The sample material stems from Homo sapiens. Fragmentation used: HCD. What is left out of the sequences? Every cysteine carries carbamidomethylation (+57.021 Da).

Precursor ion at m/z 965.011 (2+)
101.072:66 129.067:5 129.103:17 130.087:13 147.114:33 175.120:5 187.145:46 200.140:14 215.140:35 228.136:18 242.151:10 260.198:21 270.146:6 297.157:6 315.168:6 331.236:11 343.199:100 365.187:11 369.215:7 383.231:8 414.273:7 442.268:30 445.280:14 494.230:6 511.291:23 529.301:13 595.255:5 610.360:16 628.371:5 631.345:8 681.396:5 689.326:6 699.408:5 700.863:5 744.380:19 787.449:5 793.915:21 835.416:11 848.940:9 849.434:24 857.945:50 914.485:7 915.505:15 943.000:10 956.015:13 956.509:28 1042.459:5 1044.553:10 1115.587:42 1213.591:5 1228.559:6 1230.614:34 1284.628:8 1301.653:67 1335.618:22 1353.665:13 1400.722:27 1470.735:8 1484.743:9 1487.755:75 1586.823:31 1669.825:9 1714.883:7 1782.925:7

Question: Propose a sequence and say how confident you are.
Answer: TLQVSVADAEQRGENALK - 0.99

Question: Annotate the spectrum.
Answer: {"y1": 147.114, "y2": 260.198, "y3": 331.236, "y4": 445.280, "y6": 631.345, "y7": 787.449, "y8": 915.505, "y9": 1044.553, "y10": 1115.587, "y11": 1230.614, "y12": 1301.653, "y13": 1400.722, "y13²⁺": 700.863, "y14": 1487.755, "y14²⁺": 744.380, "y15": 1586.823, "y15²⁺": 793.915, "y16": 1714.883, "y16²⁺": 857.945, "y17²⁺": 914.485, "b2": 215.140, "b3": 343.199, "b4": 442.268, "b5": 529.301, "b6": 628.371, "b7": 699.408, "b14": 1484.743, "b16": 1669.825, "b16²⁺": 835.416, "y1-H2O": 129.103, "y1-NH3": 130.087, "y11-NH3": 1213.591, "y12-NH3": 1284.628, "y14-NH3": 1470.735, "y16-H2O²⁺": 848.940, "y16-NH3²⁺": 849.434, "b5-H2O": 511.291, "b6-H2O": 610.360, "b7-H2O": 681.396, "a2": 187.145, "a4": 414.273, "QV-CO internal": 200.140, "QV internal": 228.136, "LQ internal": 242.151, "QVS-H2O internal": 297.157, "QVS internal": 315.168, "Imm-Q": 101.072}